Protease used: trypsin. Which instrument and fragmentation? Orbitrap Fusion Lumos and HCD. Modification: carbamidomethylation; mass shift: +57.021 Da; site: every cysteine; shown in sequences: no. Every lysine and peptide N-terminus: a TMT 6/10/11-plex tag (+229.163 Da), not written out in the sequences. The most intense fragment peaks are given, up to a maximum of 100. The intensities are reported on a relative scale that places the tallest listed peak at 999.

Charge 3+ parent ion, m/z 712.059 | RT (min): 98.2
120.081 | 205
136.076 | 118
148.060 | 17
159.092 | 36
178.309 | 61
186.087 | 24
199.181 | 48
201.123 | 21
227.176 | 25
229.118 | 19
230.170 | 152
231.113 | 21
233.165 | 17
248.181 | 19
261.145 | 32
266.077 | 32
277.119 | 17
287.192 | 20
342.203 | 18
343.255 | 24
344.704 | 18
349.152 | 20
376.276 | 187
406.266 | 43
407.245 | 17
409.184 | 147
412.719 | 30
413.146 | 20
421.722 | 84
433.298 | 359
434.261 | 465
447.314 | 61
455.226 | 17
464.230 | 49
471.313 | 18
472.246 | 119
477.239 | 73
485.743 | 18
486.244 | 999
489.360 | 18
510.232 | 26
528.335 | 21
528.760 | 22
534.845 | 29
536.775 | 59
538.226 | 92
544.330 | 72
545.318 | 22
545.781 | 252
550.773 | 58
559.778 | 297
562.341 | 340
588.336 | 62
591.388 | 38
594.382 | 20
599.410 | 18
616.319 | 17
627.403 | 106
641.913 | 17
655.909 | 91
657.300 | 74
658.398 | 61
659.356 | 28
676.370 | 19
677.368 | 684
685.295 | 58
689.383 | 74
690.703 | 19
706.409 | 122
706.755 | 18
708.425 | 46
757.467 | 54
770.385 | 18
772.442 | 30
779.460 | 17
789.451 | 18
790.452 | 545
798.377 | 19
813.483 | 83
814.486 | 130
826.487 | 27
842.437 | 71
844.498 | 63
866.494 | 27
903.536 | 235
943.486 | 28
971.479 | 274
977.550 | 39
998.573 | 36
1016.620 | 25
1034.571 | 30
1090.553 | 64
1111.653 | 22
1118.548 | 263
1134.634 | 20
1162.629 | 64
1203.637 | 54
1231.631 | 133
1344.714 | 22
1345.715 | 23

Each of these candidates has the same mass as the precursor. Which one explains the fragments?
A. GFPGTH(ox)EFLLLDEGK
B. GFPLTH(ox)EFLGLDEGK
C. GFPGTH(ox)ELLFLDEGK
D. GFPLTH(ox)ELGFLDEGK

A, i.e. GFPGTH(ox)EFLLLDEGK.

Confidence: 0.90
Annotated peaks: 120.08 is immonium F, 199.18 is int. LL-CO, 201.12 is int. LD-CO, 227.18 is int. LL, 229.12 is int. LD, 230.17 is whole tag, 277.12 is int. EF, 287.19 is b1, 342.20 is int. LLD, 376.28 is y1, 406.27 is a2, 409.18 is int. PGTH(ox), 412.72 is b6-H2O++, 421.72 is b6++, 433.30 is y2, 434.26 is b2, 477.24 is b7-H2O++, 486.24 is b7++, 538.23 is int. PGTH(ox)E, 544.33 is y3-H2O, 545.32 is y3-NH3, 550.77 is b8-H2O++, 559.78 is b8++, 562.34 is y3, 588.34 is b4, 616.32 is b9++, 659.36 is y4-H2O, 677.37 is y4, 685.30 is int. PGTH(ox)EF, 689.38 is b5, 772.44 is y5-H2O, 790.45 is y5, 842.44 is b6, 903.54 is y6, 943.49 is a7, 971.48 is b7, 1016.62 is y7, 1090.55 is a8, 1118.55 is b8, 1203.64 is a9, 1231.63 is b9, 1344.71 is b10, 1345.72 is b10 M+1